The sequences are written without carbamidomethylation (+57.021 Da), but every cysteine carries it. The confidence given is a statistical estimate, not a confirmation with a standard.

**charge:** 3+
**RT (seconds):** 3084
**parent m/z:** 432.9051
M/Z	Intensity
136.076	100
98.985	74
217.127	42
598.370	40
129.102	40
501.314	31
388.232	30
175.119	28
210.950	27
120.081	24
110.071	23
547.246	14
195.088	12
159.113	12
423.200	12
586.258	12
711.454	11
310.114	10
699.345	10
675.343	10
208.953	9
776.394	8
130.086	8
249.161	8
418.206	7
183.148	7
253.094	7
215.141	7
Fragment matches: H immonium (110.071) | Y immonium (136.076) | y1 (175.119) | internal-GH (195.088) | a2 (249.161) | internal-HD (253.094) | internal-GHD (310.114) | y3 (388.232) | internal-LGHD (423.200) | y4 (501.314) | b5 (586.258) | y5 (598.370) | b6 (699.345) | y6 (711.454)
What it could be:
* YLGHDLPLVNR [confident, 99%]
Modified residues: none | Molecular formula: C59H93N17O16 | Calculated mass: 1295.6986 Da | Mass error: -4.0 ppm | Explained intensity: 54% | Protein's organism: Streptococcus mutans | Observed mass: 1295.693 Da | Order not fixed by the main ion series: Y1-D5, V9-N10

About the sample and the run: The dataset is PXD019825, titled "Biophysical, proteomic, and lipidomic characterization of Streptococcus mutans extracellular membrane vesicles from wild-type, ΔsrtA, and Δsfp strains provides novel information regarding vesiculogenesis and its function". Species: Streptococcus mutans serotype C. The digest was prepared with trypsin. Data were collected on Q Exactive HF.